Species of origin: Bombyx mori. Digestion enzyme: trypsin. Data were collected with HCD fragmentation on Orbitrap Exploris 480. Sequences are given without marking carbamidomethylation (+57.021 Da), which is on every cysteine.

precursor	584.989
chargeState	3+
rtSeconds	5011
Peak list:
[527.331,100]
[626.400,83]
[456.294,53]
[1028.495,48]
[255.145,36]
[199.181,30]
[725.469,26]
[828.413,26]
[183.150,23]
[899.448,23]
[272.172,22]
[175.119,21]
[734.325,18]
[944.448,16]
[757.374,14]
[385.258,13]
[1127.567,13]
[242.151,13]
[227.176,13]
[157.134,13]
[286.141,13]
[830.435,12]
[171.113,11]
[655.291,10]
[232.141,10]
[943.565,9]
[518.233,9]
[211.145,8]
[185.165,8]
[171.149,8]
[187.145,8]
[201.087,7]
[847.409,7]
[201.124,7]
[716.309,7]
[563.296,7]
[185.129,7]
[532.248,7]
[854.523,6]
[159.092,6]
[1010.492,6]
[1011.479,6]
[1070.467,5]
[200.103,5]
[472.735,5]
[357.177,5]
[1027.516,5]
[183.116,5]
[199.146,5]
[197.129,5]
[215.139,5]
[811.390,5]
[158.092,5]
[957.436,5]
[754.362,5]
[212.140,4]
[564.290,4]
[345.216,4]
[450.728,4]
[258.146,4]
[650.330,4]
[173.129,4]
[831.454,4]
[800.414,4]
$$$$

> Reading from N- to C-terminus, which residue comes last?
Arginine, symbol R.

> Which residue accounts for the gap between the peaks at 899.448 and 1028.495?
The interval measures 129.047 and matches glutamine (Q) with deamidation, residue mass 129.043.

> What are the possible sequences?
KIQEEEAAQ[+0.9840]VVAALPR (prob. 99%)

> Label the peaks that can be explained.
157.134 int(AL-CO); 158.092 y1-NH3; 171.113 int(VA); 171.149 int(VV-CO); 175.119 y1; 183.150 int(LP-CO); 185.129 int(AL); 199.146 int(VV); 201.087 int(EA); 211.145 int(LP); 242.151 int(IQ); 255.145 y2-NH3; 272.172 y2; 385.258 y3; 456.294 y4; 527.331 y5; 564.290 b10++; 626.400 y6; 725.469 y7; 757.374 b6; 800.414 a7; 811.390 b7-NH3; 828.413 b7; 899.448 b8; 1028.495 b9; 1127.567 b10